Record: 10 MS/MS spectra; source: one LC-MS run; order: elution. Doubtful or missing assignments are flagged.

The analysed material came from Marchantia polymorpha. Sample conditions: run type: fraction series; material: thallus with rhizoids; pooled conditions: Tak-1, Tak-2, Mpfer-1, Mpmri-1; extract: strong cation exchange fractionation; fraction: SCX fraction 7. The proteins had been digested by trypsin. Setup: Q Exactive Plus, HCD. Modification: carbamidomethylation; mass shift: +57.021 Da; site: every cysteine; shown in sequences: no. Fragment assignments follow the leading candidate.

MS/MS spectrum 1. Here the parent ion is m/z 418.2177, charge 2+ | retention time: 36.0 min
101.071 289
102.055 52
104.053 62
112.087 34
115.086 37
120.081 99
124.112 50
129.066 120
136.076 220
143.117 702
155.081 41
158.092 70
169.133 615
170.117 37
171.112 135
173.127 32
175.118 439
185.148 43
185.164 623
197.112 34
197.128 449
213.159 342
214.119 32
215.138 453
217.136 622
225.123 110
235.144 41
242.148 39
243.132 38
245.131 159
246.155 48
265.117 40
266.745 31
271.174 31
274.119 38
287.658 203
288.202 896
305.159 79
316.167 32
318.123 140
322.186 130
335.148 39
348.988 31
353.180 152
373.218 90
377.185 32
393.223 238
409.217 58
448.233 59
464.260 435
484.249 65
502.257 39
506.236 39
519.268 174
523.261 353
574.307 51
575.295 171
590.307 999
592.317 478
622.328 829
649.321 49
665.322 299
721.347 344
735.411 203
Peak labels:
175.118  y_1
335.148  y_2
448.233  y_3
519.268  y_4
590.307  y_5
721.347  y_6
245.131  b_2
316.167  b_3
158.092  y_1-NH3
318.123  y_2-NH3
217.136  a_2
274.119  int(MAA)
104.053  imm. M
112.087  imm. R-NH3
Call: IMAAICR isolated at M+1
Chance of being right: 90%
Theoretical neutral mass: 833.4252 Da
Matched intensity: 25%
Precursor neutral mass: 834.421 Da (M+1 peak)

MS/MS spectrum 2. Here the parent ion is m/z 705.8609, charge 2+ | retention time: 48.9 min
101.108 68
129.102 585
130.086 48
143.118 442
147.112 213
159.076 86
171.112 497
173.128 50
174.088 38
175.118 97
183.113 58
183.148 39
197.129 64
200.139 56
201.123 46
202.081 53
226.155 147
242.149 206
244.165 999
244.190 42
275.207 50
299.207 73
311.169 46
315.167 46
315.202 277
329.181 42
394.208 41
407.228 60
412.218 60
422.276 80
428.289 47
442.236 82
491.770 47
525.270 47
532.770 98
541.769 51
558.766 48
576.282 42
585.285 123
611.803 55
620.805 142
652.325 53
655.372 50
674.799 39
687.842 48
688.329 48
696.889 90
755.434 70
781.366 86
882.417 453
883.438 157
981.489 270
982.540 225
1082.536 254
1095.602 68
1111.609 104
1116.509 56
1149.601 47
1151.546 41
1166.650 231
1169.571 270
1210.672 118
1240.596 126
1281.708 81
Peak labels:
147.112  y_1
275.207  y_2
422.276  y_3
652.325  y_5
781.366  y_6
882.417  y_7
981.489  y_8
1082.536  y_9
541.769  y_9++
1169.571  y_10
585.285  y_10++
1240.596  y_11
620.805  y_11++
171.112  b_2
242.149  b_3
329.181  b_4
129.102  y_1-H2O
130.086  y_1-NH3
532.770  y_9-H2O++
1151.546  y_10-H2O
576.282  y_10-H2O++
611.803  y_11-H2O++
311.169  b_4-H2O
412.218  b_5-H2O
143.118  a_2
159.076  int(AS)
173.128  int(TV-CO)
183.113  int(TV-H2O)
201.123  int(TV)
101.108  imm. K
Call: GLASTVTEDDFKK
Chance of being right: 99%
Theoretical neutral mass: 1409.7038 Da
Matched intensity: 55%
Species: Marchantia polymorpha
Precursor neutral mass: 1409.707 Da

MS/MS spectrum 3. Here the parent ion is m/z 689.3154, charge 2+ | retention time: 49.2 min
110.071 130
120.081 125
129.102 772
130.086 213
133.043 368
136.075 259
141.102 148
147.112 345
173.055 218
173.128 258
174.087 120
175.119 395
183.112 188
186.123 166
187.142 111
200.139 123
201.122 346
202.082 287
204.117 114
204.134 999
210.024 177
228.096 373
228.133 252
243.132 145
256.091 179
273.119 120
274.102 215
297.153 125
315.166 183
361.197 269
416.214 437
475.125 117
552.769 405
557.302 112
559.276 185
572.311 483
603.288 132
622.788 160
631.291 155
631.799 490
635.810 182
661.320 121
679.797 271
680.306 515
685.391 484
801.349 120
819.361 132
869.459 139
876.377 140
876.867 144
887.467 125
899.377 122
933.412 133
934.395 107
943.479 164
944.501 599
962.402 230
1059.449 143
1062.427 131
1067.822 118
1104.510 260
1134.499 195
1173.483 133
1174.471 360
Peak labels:
147.112  y_1
204.134  y_2
416.214  y_4
572.311  y_5
685.391  y_6
887.467  y_7
944.501  y_8
1104.510  y_9
552.769  y_9++
603.288  y_10++
631.799  y_11++
173.055  b_2
274.102  b_3
962.402  b_8
1059.449  b_9
1174.471  b_10
129.102  y_1-H2O
130.086  y_1-NH3
186.123  y_2-H2O
869.459  y_7-H2O
622.788  y_11-H2O++
256.091  b_3-H2O
680.306  parent-H2O++
133.043  imm. C(cam)
Call: DGTCGW[Oxidation]LRPDGK
Chance of being right: 90%
Theoretical neutral mass: 1376.6143 Da
Matched intensity: 55%
Species: Marchantia polymorpha
Precursor neutral mass: 1376.616 Da

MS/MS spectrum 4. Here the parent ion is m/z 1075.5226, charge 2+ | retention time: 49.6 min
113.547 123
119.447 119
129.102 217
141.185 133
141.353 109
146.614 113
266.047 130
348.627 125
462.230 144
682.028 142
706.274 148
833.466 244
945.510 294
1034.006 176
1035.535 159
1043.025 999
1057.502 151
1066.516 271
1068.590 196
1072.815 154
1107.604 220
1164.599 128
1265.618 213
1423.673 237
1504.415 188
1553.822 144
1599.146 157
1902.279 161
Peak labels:
833.466  y_9
1035.535  y_11
1265.618  y_13
1423.673  y_15
129.102  y_1-H2O
1043.025  parent-CH4SO++
1066.516  parent-NH3++
Call: KYSM[Oxidation]SLGTTESDGALTATTAK isolated at M+1
Chance of being right: 60%
Precursor neutral mass: 2149.031 Da (M+1 peak)

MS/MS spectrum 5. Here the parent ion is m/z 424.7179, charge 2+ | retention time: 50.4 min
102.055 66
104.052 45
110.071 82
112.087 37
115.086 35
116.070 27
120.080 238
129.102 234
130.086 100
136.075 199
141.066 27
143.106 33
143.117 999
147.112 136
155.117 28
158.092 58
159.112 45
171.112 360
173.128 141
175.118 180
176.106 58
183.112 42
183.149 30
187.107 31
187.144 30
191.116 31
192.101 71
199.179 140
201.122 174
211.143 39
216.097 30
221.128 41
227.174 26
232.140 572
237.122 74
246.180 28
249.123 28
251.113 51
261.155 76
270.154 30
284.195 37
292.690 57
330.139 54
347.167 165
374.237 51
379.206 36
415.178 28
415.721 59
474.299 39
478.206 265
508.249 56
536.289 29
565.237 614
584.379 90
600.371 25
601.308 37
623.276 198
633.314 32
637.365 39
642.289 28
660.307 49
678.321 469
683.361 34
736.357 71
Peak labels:
175.118  y_1
232.140  y_2
347.167  y_3
478.206  y_4
565.237  y_5
678.321  y_6
171.112  b_2
284.195  b_3
158.092  y_1-NH3
330.139  y_3-NH3
660.307  y_6-H2O
143.117  a_2
173.128  int(LS-CO)
183.112  int(LS-H2O)
199.179  int(IL-CO)
201.122  int(LS)
227.174  int(IL)
104.052  imm. M
112.087  imm. R-NH3
Call: GILSMN[Deamidated]GR
Chance of being right: 99%
Theoretical neutral mass: 847.4222 Da
Matched intensity: 61%
Precursor neutral mass: 847.421 Da

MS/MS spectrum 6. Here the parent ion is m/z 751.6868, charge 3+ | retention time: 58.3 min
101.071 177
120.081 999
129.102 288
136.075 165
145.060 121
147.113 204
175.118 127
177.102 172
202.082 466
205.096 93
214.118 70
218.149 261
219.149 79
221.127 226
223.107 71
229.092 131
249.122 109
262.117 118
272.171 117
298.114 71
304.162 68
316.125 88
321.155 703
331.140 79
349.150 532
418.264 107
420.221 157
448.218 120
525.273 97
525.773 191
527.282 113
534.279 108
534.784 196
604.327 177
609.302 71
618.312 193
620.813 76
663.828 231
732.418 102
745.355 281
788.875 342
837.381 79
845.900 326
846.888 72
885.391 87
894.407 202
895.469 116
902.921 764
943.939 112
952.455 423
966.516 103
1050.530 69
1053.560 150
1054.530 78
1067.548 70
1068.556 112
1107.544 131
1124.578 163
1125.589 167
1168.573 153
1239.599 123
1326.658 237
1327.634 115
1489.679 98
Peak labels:
147.113  y_1
218.149  y_2
418.264  y_4
604.327  y_6
732.418  y_7
966.516  y_9
1053.560  y_10
527.282  y_10++
1168.573  y_11
1326.658  y_13
663.828  y_13++
745.355  y_14++
788.875  y_15++
845.900  y_16++
902.921  y_17++
952.455  y_18++
145.060  b_2
202.082  b_3
349.150  b_4
448.218  b_5
129.102  y_1-H2O
837.381  y_16-NH3++
894.407  y_17-NH3++
943.939  y_18-NH3++
331.140  b_4-H2O
321.155  a_4
420.221  a_5
177.102  int(GF-CO)
205.096  int(GF)
214.118  int(VN)
229.092  int(NN)
262.117  int(GGF)
298.114  int(NNS-H2O)
316.125  int(NNS)
120.081  imm. F
136.075  imm. Y
Call: SGGFVNNSYSADSAYKGESIAK isolated at M+1
Chance of being right: 99%
Theoretical neutral mass: 2251.0393 Da
Matched intensity: 73%
Precursor neutral mass: 2252.039 Da (M+1 peak)

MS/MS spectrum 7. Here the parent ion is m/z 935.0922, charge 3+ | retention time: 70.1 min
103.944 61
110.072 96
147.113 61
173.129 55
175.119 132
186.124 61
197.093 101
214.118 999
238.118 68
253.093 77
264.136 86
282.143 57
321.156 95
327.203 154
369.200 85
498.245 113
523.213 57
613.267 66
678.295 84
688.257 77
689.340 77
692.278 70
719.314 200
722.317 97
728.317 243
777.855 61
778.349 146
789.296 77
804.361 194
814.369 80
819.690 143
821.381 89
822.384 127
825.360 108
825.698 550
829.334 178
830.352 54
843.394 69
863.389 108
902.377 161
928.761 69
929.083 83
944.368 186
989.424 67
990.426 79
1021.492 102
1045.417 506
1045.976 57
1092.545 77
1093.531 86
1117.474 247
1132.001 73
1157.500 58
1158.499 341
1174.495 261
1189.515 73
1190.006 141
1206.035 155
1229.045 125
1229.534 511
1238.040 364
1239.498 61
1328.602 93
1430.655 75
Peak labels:
175.119  y_1
369.200  y_3
498.245  y_4
613.267  y_5
829.334  y_7
944.368  y_8
1045.417  y_9
523.213  y_9++
1158.499  y_10
1229.534  y_11
1328.602  y_12
814.369  y_15++
253.093  b_2
688.257  b_6
789.296  b_7
902.377  b_8
989.424  b_9
1117.474  b_11
1174.495  b_12
822.384  b_17++
1157.500  y_23-NH3++
728.317  b_15-H2O++
777.855  b_16-H2O++
928.761  parent-NH3+++
110.072  imm. H
990.426  b_9 13C
Call: HDAFGCTISGAGPTTVAITDSEDEGHR isolated at M+2
Chance of being right: 99%
Theoretical neutral mass: 2800.2359 Da
Matched intensity: 43%
Precursor neutral mass: 2802.255 Da (M+2 peak)

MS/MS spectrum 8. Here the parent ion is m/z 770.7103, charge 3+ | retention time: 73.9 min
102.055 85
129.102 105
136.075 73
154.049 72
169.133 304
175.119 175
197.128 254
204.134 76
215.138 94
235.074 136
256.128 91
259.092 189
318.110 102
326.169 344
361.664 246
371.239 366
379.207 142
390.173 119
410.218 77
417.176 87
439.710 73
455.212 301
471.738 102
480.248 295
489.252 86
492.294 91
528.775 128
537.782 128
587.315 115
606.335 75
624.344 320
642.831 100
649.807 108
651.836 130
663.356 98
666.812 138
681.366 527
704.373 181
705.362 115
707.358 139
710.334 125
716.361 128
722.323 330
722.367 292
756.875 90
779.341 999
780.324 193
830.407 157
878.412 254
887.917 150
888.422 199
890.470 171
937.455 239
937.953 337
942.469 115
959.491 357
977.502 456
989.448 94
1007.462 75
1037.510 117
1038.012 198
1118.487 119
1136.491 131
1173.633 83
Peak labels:
175.119  y_1
942.469  y_9
471.738  y_9++
649.807  y_13++
756.875  y_15++
830.407  y_16++
887.917  y_17++
937.455  y_18++
1037.510  y_20++
235.074  b_2
318.110  b_3-H2O
417.176  b_4-H2O
102.055  imm. E
888.422  y_17++ 13C
937.953  y_18++ 13C
1038.012  y_20++ 13C
Call: SM[Oxidation]TVVDFTLPSGDSREPGPSGR isolated at M+2
Chance of being right: 90%
Theoretical neutral mass: 2307.0801 Da
Matched intensity: 20%
Precursor neutral mass: 2309.109 Da (M+2 peak)

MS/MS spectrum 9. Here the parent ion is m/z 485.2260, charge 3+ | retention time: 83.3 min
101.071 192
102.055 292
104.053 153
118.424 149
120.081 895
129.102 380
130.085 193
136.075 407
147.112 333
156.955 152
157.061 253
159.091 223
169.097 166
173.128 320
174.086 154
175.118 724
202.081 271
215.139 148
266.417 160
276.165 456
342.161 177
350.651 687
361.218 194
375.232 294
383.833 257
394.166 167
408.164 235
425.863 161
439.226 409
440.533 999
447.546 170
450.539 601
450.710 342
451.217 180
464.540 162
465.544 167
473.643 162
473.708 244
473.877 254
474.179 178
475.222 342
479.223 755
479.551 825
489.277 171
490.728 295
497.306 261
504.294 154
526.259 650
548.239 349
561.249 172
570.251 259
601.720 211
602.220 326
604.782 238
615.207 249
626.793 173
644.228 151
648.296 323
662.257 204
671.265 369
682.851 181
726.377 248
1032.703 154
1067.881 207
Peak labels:
175.118  y_1
276.165  y_2
439.226  y_3
526.259  y_4
726.377  y_6
570.251  y_9++
626.793  y_10++
202.081  b_2
615.207  b_5
561.249  y_9-H2O++
174.086  a_2
479.223  parent-H2O+++
479.551  parent-NH3+++
451.217  int(SLSY)
120.081  imm. F
136.075  imm. Y
Call: NSIDFISLSYTR + a calcium ion in place of two protons (+37.947 Da) (site open)
Chance of being right: 90%
Precursor neutral mass: 1452.656 Da

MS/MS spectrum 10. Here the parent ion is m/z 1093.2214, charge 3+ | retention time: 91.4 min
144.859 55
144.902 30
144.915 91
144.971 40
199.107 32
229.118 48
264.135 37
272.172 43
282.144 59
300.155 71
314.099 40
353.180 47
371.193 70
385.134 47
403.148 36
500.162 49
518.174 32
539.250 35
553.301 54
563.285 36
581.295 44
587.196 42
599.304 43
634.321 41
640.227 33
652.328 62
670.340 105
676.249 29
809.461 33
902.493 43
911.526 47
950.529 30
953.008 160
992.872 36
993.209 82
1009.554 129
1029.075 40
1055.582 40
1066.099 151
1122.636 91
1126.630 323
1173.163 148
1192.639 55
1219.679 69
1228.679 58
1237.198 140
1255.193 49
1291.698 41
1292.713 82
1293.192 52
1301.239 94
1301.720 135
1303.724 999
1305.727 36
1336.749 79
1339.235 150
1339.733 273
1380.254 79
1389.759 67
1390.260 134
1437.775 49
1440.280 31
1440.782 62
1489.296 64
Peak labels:
272.172  y_2
1055.582  y_9
1192.639  y_10
1291.698  y_11
809.461  y_14++
902.493  y_16++
953.008  y_17++
1009.554  y_18++
1066.099  y_19++
1122.636  y_20++
1173.163  y_21++
1237.198  y_22++
1301.239  y_23++
1336.749  y_24++
1380.254  y_25++
1437.775  y_26++
403.148  b_4
518.174  b_5
676.249  b_7
1228.679  y_22-NH3++
1292.713  y_23-NH3++
314.099  b_3-H2O
385.134  b_4-H2O
500.162  b_5-H2O
587.196  b_6-H2O
Call: ESDADSAQQTLLITADQVVVHEGNILEKPR isolated at M+1
Chance of being right: 85%
Theoretical neutral mass: 3275.6634 Da
Matched intensity: 33%
Precursor neutral mass: 3276.642 Da (M+1 peak)